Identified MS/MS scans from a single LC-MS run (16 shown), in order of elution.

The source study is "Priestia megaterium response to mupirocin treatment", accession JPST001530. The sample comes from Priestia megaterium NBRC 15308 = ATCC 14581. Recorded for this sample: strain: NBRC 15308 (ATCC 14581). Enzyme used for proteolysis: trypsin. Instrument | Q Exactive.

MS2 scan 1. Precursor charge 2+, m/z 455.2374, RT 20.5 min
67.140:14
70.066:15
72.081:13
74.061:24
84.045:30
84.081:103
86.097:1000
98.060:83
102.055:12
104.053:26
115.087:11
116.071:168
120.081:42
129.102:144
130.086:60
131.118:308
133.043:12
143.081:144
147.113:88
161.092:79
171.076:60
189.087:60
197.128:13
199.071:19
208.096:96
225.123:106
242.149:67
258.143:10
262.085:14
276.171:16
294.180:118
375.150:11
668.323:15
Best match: LQSTADFK, 0.90
Modifications: none; Theoretical neutral mass: 908.4603 Da
Peaks accounted for: y1 (147.113), y2 (294.180), y6 (668.323), b2 (242.149), y1-H2O (129.102), y1-NH3 (130.086), y2-H2O (276.171), b2-NH3 (225.123), int ST-CO (161.092), int ST-H2O (171.076), int ST (189.087), int STAD (375.150), T immonium (74.061), Q-NH3 immonium (84.045), K-NH3 immonium (84.081), L/I immonium (86.097), F immonium (120.081)

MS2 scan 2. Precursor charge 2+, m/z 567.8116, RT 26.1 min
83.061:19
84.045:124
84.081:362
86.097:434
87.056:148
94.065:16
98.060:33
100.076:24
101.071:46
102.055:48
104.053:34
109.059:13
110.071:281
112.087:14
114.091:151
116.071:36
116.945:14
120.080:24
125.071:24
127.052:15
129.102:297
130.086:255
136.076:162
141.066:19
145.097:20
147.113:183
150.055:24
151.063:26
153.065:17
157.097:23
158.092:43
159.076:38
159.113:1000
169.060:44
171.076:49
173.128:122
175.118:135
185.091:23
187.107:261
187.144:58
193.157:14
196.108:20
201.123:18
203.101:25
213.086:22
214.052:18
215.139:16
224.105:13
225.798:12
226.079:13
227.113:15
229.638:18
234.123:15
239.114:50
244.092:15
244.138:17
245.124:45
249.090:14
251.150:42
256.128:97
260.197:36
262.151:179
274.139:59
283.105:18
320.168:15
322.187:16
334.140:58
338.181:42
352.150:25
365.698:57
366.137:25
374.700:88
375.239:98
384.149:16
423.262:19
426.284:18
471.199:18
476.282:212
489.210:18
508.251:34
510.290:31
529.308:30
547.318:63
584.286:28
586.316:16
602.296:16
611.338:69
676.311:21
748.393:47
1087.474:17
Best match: SVSLHTSYLK, 0.99
Modifications: none; Theoretical neutral mass: 1133.6081 Da
Peaks accounted for: y1 (147.113), y2 (260.197), y3 (423.262), y4 (510.290), y5 (611.338), y6 (748.393), y6 2+ (374.700), b2 (187.107), b3 (274.139), y1-H2O (129.102), y1-NH3 (130.086), y6-H2O 2+ (365.698), b3-H2O (256.128), a2 (159.113), int SL-CO (173.128), int SL (201.123), int HT (239.114), int LH (251.150), int SLH-H2O (320.168), int TSY-H2O (334.140), int SLH (338.181), int TSY (352.150), int HTSY (489.210), K-NH3 immonium (84.081), L/I immonium (86.097), H immonium (110.071), Y immonium (136.076)

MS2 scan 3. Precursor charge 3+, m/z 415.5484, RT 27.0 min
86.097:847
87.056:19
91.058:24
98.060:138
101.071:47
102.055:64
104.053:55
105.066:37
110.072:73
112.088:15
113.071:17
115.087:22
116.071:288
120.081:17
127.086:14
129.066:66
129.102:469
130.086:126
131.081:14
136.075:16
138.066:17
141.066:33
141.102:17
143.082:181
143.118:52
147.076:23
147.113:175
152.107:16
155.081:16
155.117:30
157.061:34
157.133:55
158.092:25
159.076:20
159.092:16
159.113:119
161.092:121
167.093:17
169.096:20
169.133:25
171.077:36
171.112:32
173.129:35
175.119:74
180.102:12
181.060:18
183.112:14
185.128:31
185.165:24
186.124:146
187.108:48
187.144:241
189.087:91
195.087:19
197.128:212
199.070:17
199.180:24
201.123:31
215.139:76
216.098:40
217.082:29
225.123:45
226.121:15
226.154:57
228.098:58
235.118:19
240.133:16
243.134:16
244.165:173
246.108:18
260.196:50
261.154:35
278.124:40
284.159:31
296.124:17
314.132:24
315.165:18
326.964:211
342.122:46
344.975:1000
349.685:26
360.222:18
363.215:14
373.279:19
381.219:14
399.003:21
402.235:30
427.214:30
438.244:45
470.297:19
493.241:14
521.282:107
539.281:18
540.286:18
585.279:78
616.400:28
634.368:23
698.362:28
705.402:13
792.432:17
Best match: STLSSAIM(ox)GHPK, 0.99
Modifications: oxidation on M8; Theoretical neutral mass: 1243.6231 Da
Peaks accounted for: y1 (147.113), y2 (244.165), y3 (381.219), y4 (438.244), y5 (585.279), y6 (698.362), y6 2+ (349.685), b2 (189.087), y1-H2O (129.102), y1-NH3 (130.086), y2-H2O (226.154), y3-H2O (363.215), y5-CH4SO (521.282), y6-CH4SO (634.368), y7-CH4SO (705.402), y8-CH4SO (792.432), b2-H2O (171.077), b3-H2O (284.159), a2 (161.092), int SSA-H2O (228.098), int SSA (246.108), int M(ox)GH (342.122), L/I immonium (86.097), M immonium (104.053), H immonium (110.072)

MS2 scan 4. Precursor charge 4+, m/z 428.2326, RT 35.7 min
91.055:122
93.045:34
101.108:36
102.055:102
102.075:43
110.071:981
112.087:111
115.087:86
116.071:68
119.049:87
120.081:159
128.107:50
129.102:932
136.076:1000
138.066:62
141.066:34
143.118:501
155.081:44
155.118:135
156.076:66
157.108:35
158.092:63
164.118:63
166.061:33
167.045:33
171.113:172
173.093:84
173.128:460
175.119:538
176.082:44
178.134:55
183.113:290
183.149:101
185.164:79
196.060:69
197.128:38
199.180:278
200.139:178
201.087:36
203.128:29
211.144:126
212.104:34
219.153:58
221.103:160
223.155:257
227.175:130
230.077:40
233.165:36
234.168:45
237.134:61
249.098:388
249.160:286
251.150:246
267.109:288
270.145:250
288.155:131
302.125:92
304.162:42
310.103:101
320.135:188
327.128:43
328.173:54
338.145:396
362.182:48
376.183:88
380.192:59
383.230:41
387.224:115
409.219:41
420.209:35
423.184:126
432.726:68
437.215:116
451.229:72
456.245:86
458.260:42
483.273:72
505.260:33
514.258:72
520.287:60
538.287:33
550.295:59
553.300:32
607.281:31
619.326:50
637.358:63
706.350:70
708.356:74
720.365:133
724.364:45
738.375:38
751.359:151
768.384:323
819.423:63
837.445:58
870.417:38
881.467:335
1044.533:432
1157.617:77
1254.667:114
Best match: LLNDPLYIGNRHER, 0.99
Modifications: none; Theoretical neutral mass: 1708.9009 Da
Peaks accounted for: y1 (175.119), y2 (304.162), y6 (768.384), y7 (881.467), y8 (1044.533), y9 (1157.617), y10 (1254.667), b2 (227.175), b4 (456.245), b5 (553.300), y1-H2O (157.108), y1-NH3 (158.092), y6-NH3 (751.359), y6-NH3 2+ (376.183), y7-NH3 2+ (432.726), y8-NH3 2+ (514.258), y10-NH3 2+ (619.326), a2 (199.180), int NDP (327.128), int GNR (328.173), E immonium (102.055), H immonium (110.071), R-NH3 immonium (112.087), Y immonium (136.076)

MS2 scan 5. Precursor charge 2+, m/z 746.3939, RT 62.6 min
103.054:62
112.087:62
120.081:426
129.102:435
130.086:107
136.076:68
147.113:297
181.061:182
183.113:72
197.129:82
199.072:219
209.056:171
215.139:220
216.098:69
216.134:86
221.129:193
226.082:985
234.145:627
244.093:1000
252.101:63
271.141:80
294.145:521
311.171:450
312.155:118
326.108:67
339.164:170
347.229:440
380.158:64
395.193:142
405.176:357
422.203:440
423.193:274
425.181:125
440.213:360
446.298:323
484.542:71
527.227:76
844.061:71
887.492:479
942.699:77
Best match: ENLTFGNGNVVLSK, 0.90
Modifications: none; Theoretical neutral mass: 1490.7729 Da
Peaks accounted for: y1 (147.113), y2 (234.145), y3 (347.229), y4 (446.298), y9 (887.492), b2 (244.093), y1-H2O (129.102), y1-NH3 (130.086), y2-H2O (216.134), b2-H2O (226.082), b3-H2O (339.164), b4-H2O (440.213), a2 (216.098), int LT-H2O (197.129), int LT (215.139), int GNV (271.141), F immonium (120.081)

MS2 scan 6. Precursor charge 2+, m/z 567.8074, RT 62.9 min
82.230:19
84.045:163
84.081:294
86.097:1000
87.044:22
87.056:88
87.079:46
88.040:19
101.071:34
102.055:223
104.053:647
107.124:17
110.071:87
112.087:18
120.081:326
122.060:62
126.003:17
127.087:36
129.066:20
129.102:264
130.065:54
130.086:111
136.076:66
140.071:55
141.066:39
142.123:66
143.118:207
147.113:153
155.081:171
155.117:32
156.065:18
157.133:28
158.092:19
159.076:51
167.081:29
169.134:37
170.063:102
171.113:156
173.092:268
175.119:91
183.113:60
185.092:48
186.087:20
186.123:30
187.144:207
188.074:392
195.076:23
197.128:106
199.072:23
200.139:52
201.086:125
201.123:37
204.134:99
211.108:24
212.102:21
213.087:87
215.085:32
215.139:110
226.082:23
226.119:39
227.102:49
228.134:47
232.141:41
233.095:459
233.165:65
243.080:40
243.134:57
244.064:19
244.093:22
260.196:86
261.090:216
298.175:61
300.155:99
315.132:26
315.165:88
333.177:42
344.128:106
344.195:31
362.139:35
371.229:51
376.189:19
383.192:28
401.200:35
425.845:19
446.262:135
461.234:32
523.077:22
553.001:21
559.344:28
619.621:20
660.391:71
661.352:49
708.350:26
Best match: METLTIGELK, 0.99
Modifications: none; Theoretical neutral mass: 1133.6002 Da
Peaks accounted for: y1 (147.113), y2 (260.196), y4 (446.262), y5 (559.344), y6 (660.391), b2 (261.090), b3 (362.139), y1-H2O (129.102), y1-NH3 (130.086), y3-H2O (371.229), b2-H2O (243.080), b3-H2O (344.128), a2 (233.095), int IGE (300.155), int TIGE (401.200), E-H2O immonium (84.045), K-NH3 immonium (84.081), L/I immonium (86.097), E immonium (102.055), M immonium (104.053)

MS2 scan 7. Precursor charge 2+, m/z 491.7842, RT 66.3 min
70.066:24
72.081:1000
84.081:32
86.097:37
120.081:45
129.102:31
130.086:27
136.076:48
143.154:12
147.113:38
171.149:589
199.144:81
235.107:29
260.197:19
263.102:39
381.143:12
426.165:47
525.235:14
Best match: VVDFYVIK, 0.90
Modifications: none; Theoretical neutral mass: 981.5535 Da
Peaks accounted for: y1 (147.113), y2 (260.197), b2 (199.144), y1-H2O (129.102), y1-NH3 (130.086), a2 (171.149), int DF-CO (235.107), int DF (263.102), int DFY (426.165), int VDFY (525.235), V immonium (72.081), K-NH3 immonium (84.081), L/I immonium (86.097), F immonium (120.081), Y immonium (136.076)

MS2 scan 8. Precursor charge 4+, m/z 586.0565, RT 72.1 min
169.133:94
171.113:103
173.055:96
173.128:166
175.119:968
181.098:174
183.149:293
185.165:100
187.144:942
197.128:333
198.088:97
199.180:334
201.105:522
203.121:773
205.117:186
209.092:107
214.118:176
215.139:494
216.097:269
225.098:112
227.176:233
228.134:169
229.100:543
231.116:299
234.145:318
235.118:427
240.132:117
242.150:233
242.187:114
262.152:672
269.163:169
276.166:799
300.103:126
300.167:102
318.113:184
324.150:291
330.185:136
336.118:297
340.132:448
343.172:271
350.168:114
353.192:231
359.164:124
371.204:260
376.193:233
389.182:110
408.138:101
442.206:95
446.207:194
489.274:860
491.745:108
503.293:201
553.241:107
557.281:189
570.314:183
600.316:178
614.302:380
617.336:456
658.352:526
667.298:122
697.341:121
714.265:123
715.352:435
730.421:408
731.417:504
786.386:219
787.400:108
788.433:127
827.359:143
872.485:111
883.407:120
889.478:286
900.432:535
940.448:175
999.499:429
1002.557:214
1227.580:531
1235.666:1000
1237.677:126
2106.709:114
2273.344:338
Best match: LKEGMVITIEPMVNAGTWHSK, 0.99
Modifications: none; Theoretical neutral mass: 2340.1970 Da
Peaks accounted for: y2 (234.145), y3 (371.204), y4 (557.281), y6 (715.352), y7 (786.386), y8 (900.432), y9 (999.499), y11 (1227.580), y11 2+ (614.302), b2 (242.187), b6 (658.352), b8 (872.485), y3-H2O (353.192), y6-H2O (697.341), y8-NH3 (883.407), y8-NH3 2+ (442.206), y9-NH3 2+ (491.745), int EGM-H2O (300.103), int EGM (318.113), int KEGM (446.207)

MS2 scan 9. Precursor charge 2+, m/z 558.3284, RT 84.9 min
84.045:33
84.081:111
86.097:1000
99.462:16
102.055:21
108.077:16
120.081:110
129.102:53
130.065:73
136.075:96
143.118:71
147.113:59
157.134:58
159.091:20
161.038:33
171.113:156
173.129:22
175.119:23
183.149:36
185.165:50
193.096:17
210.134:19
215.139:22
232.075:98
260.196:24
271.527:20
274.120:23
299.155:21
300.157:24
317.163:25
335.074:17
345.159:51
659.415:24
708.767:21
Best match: IGCAIAIDVLK, 0.98
Modifications: none; Theoretical neutral mass: 1114.6420 Da
Peaks accounted for: y1 (147.113), y2 (260.196), b2 (171.113), b3 (274.120), b4 (345.159), y1-H2O (129.102), a2 (143.118), a4 (317.163), int GC (161.038), int GCA (232.075), int AID (300.157), K-NH3 immonium (84.081), L/I immonium (86.097)

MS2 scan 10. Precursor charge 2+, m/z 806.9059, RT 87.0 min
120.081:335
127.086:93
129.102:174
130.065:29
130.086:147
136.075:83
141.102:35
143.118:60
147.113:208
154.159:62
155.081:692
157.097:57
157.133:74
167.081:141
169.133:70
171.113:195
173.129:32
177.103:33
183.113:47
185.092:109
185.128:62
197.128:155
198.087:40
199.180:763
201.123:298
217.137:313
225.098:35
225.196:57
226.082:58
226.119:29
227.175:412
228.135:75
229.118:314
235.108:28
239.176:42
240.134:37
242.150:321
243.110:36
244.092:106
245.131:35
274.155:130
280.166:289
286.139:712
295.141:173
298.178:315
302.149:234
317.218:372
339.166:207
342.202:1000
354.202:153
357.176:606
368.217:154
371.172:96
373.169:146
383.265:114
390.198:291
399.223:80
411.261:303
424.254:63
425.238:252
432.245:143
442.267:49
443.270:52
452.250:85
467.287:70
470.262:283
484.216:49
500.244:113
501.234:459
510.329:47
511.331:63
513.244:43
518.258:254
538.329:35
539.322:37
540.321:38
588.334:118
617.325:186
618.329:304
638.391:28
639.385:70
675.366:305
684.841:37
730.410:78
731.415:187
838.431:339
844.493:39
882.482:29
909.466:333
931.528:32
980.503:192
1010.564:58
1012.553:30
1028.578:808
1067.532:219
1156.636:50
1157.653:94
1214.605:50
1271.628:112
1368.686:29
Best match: MLPGFSAAYSGVDGLK, 0.99
Modifications: none; Theoretical neutral mass: 1611.7967 Da
Peaks accounted for: y1 (147.113), y3 (317.218), y4 (432.245), y6 (588.334), y7 (675.366), y8 (838.431), y9 (909.466), y10 (980.503), y11 (1067.532), y12 (1214.605), y13 (1271.628), y14 (1368.686), y14 2+ (684.841), b2 (245.131), y1-H2O (129.102), y1-NH3 (130.086), a2 (217.137), F immonium (120.081), Y immonium (136.075)
Probably co-isolated: LLDLGAPSIIVQNEK (2+, m/z 805.46): b2 (227.175), b3 (342.202), y3 (390.198), y4 (518.258), y5 (617.325), y6 (730.410)

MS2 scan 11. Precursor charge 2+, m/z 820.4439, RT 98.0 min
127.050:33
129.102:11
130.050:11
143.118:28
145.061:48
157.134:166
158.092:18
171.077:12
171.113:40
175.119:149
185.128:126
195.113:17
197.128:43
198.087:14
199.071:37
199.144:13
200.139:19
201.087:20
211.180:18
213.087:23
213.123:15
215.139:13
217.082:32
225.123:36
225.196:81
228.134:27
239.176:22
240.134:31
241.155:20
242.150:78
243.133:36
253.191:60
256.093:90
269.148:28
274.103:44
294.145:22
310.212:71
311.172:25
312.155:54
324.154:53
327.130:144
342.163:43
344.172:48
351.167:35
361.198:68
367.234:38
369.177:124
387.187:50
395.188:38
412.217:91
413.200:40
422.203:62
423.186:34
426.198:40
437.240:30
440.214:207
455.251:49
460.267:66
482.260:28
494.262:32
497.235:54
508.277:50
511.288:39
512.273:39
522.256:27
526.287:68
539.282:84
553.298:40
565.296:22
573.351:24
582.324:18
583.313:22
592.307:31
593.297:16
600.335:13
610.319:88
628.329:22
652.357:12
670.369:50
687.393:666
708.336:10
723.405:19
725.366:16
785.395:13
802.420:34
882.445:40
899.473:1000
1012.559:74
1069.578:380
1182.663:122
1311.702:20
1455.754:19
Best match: ALGSELGIPDNIVWR, 0.99
Modifications: none; Theoretical neutral mass: 1638.8730 Da
Peaks accounted for: y1 (175.119), y2 (361.198), y3 (460.267), y4 (573.351), y5 (687.393), y6 (802.420), y7 (899.473), y8 (1012.559), y9 (1069.578), y10 (1182.663), y11 (1311.702), y13 (1455.754), b2 (185.128), b3 (242.150), b7 (628.329), y1-NH3 (158.092), y2-NH3 (344.172), y5-NH3 (670.369), y6-NH3 (785.395), y7-NH3 (882.445), y9-H2O 2+ (526.287), b4-H2O (311.172), b5-H2O (440.214), b6-H2O (553.298), b7-H2O (610.319), b8-H2O (723.405), a2 (157.134), a7 (600.335), int GS-H2O (127.050), int LG-CO (143.118), int GS (145.061), int LG (171.113), int SE-H2O (199.071), int NI-CO (200.139), int PD (213.087), int EL-CO (215.139), int SE (217.082), int EL-H2O (225.123), int NI (228.134), int EL (243.133), int GSE-H2O (256.093), int GSE (274.103), int PDN (327.130), int LGSE (387.187), int PDNIV (539.282), int PDNIVW (725.366)

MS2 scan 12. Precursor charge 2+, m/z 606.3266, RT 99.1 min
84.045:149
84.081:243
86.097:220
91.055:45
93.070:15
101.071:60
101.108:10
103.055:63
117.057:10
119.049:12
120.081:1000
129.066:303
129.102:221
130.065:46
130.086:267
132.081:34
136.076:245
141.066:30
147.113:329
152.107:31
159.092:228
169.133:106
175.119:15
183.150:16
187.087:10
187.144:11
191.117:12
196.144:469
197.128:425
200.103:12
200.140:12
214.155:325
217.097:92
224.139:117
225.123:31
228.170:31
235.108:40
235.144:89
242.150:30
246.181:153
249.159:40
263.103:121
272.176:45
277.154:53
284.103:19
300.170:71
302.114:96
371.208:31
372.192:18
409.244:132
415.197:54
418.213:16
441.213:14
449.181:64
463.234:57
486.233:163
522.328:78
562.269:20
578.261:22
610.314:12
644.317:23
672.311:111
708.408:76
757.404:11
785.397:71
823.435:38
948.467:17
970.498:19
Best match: QIFDWLYVK, 0.99
Modifications: none; Theoretical neutral mass: 1210.6386 Da
Peaks accounted for: y1 (147.113), y2 (246.181), y3 (409.244), y4 (522.328), y5 (708.408), y6 (823.435), y7 (970.498), b2 (242.150), y1-H2O (129.102), y1-NH3 (130.086), y2-H2O (228.170), b2-H2O (224.139), b2-NH3 (225.123), b3-H2O (371.208), b3-NH3 (372.192), b4-H2O (486.233), b5-H2O (672.311), b6-H2O (785.397), b7-H2O (948.467), a1 (101.071), a2 (214.155), int FD-CO (235.108), int LY-CO (249.159), int FD (263.103), int WL-CO (272.176), int LY (277.154), int WL (300.170), int DW (302.114), int DWL (415.197), int FDW (449.181), int WLY (463.234), int IFDW (562.269), int DWLY (578.261), Q-NH3 immonium (84.045), K-NH3 immonium (84.081), L/I immonium (86.097), K immonium (101.108), F immonium (120.081), Y immonium (136.076), W immonium (159.092)

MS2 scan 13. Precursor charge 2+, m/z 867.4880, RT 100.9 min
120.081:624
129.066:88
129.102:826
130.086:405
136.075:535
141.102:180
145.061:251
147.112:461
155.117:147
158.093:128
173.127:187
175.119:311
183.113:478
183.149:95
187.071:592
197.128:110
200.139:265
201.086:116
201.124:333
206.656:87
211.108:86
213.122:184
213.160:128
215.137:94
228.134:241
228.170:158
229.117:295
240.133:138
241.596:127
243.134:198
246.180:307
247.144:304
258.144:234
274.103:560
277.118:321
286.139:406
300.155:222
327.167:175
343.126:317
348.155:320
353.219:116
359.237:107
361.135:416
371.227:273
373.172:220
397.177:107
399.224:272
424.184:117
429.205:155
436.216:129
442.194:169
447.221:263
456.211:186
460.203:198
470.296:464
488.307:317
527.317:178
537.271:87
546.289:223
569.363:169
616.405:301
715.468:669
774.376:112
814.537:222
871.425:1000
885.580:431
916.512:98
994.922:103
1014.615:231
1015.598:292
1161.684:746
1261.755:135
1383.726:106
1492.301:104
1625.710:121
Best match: LSSGEVFEAVVKEIVK, 0.95
Modifications: none; Theoretical neutral mass: 1732.9611 Da
Peaks accounted for: y1 (147.112), y2 (246.180), y4 (488.307), y5 (616.405), y6 (715.468), y7 (814.537), y8 (885.580), y9 (1014.615), y10 (1161.684), b2 (201.124), y1-H2O (129.102), y1-NH3 (130.086), y2-H2O (228.170), y4-H2O (470.296), b2-H2O (183.113), b4-H2O (327.167), b5-H2O (456.211), a2 (173.127), int SGE (274.103), int GEV (286.139), int EAV (300.155), int FEA (348.155), int KEI-H2O (353.219), int SSGE (361.135), int KEI (371.227), int SGEV (373.172), int EAVV (399.224), int VFEA (447.221), F immonium (120.081)

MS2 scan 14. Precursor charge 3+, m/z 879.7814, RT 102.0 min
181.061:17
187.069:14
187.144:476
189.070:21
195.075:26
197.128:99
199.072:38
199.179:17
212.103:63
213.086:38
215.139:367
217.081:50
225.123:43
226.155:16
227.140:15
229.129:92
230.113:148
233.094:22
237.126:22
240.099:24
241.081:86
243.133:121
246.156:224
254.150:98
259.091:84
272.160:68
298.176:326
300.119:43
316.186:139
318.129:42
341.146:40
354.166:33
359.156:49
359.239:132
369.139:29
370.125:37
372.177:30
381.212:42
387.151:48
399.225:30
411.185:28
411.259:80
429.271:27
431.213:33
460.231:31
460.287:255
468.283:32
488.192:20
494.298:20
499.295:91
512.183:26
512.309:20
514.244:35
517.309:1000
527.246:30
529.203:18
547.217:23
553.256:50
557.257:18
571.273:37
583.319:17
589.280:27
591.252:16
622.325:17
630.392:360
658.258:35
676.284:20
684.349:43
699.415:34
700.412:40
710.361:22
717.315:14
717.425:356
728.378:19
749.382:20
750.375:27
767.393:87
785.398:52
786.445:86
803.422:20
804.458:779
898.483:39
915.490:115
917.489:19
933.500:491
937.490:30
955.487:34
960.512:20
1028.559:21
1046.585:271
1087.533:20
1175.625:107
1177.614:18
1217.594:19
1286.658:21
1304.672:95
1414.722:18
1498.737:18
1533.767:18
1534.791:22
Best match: TLTITDTGIGMTQEELESSLGTIAR, 0.99
Modifications: none; Theoretical neutral mass: 2636.3215 Da
Peaks accounted for: y2 (246.156), y3 (359.239), y4 (460.287), y5 (517.309), y6 (630.392), y7 (717.425), y8 (804.458), y9 (933.500), y10 (1046.585), y11 (1175.625), y12 (1304.672), y14 (1533.767), y14 2+ (767.393), b2 (215.139), b3 (316.186), b4 (429.271), y2-NH3 (229.129), y5-H2O (499.295), y7-H2O (699.415), y8-H2O (786.445), y9-H2O (915.490), y12-H2O (1286.658), y13-H2O (1414.722), b2-H2O (197.128), b3-H2O (298.176), b4-H2O (411.259), b5-H2O (512.309), b7-H2O (728.378), b8-H2O (785.398), b9-H2O (898.483), a2 (187.144), int GM (189.070), int TD-H2O (199.072), int TQ-H2O (212.103), int TD (217.081), int EL-H2O (225.123), int TQ (230.113), int MT (233.094), int EE-H2O (241.081), int EL (243.133), int TGI-H2O (254.150), int EE (259.091), int TGI (272.160), int TDT-H2O (300.119), int TDT (318.129), int TQE-H2O (341.146), int EEL-H2O (354.166), int TQE (359.156), int QEE-H2O (369.139), int EEL (372.177), int QEE (387.151), int TITD (431.213)

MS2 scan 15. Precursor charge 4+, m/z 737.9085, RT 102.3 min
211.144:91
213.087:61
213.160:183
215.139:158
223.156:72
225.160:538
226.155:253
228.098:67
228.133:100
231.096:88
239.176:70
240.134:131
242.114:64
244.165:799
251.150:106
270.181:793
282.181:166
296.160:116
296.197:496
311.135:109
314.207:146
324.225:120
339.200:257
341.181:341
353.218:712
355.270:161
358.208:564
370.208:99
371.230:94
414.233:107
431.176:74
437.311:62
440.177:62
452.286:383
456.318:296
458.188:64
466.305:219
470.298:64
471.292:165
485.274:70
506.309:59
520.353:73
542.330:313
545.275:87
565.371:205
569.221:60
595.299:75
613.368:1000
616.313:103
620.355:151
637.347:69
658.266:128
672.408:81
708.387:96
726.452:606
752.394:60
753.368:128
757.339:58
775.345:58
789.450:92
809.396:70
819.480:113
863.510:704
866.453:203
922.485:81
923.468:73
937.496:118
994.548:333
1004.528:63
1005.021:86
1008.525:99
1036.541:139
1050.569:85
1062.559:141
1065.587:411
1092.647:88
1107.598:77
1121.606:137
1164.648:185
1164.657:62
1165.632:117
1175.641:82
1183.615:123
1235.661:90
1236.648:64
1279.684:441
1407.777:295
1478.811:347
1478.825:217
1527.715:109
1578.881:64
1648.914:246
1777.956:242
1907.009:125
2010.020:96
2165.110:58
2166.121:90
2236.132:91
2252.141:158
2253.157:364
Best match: IGVLTVLSGTTEEAVAKDVAMHIAAINPK, 0.98
Modifications: none; Theoretical neutral mass: 2947.6052 Da
Peaks accounted for: y2 (244.165), y3 (358.208), y4 (471.292), y5 (542.330), y6 (613.368), y7 (726.452), y8 (863.510), y9 (994.548), y10 (1065.587), y11 (1164.657), y12 (1279.684), y13 (1407.777), y14 (1478.811), y15 2+ (789.450), y16 (1648.914), y17 (1777.956), y18 (1907.009), y19 2+ (1004.528), y21 (2166.121), y22 (2253.157), y23 2+ (1183.615), b3 (270.181), y2-H2O (226.155), y3-NH3 (341.181), y22-NH3 (2236.132), b5-H2O (466.305), b6-H2O (565.371), int TE-H2O (213.087), int VL (213.160), int LT (215.139), int HI-CO (223.156), int IN (228.133), int TE (231.096), int HI (251.150), int VLT-H2O (296.197), int VLT (314.207), int AAIN (370.208), int GVLT (371.230), int VAKD (414.233), int TEEA (431.176), y19 2+ isotope (1005.021)

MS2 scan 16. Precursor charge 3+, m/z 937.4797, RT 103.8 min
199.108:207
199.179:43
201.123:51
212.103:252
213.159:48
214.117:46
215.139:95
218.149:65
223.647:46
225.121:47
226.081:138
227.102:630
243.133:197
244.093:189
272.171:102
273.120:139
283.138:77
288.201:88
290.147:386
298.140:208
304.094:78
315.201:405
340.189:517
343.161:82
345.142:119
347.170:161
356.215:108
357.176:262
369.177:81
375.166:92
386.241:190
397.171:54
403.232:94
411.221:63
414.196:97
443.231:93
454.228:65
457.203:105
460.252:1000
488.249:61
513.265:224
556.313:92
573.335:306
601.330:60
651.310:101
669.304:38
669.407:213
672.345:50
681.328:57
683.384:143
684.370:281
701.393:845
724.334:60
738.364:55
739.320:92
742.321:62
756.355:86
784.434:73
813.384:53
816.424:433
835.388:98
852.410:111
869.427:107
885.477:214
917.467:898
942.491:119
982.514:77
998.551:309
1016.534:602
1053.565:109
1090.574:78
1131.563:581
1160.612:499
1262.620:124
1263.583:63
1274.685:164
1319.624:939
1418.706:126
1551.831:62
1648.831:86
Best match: AVENVNEIIAPELVGMDVTDQIGIDR, 0.99
Modifications: none; Theoretical neutral mass: 2809.4168 Da
Peaks accounted for: y2 (290.147), y3 (403.232), y4 (460.252), y5 (573.335), y6 (701.393), y7 (816.424), y8 (917.467), y9 (1016.534), y10 (1131.563), y11 (1262.620), y12 (1319.624), y13 (1418.706), b4 (414.196), b5 (513.265), b7 (756.355), b8 (869.427), b9 (982.514), b10 (1053.565), y2-NH3 (273.120), y4-NH3 (443.231), y5-NH3 (556.313), y6-H2O (683.384), y6-NH3 (684.370), y12-H2O 2+ (651.310), b4-NH3 (397.171), b7-NH3 (739.320), b8-NH3 (852.410), int PE-CO (199.108), int VT (201.123), int LV (213.159), int NV (214.117), int EI-CO (215.139), int EI-H2O (225.121), int EN-H2O (226.081), int PE (227.102), int EI (243.133), int EN (244.093), int APE (298.140), int GMD (304.094), int PEL (340.189), int VEN (343.161), int TDQ (345.142), int EII (356.215), int NEI (357.176), int IAPE (411.221), int ENVN (457.203)
Probably co-isolated: LLPGGYLYLTDILGNPR (2+, m/z 938.02): y2 (272.171), b6 (601.330), y6 (669.407), y7 (784.434), y8 (885.477)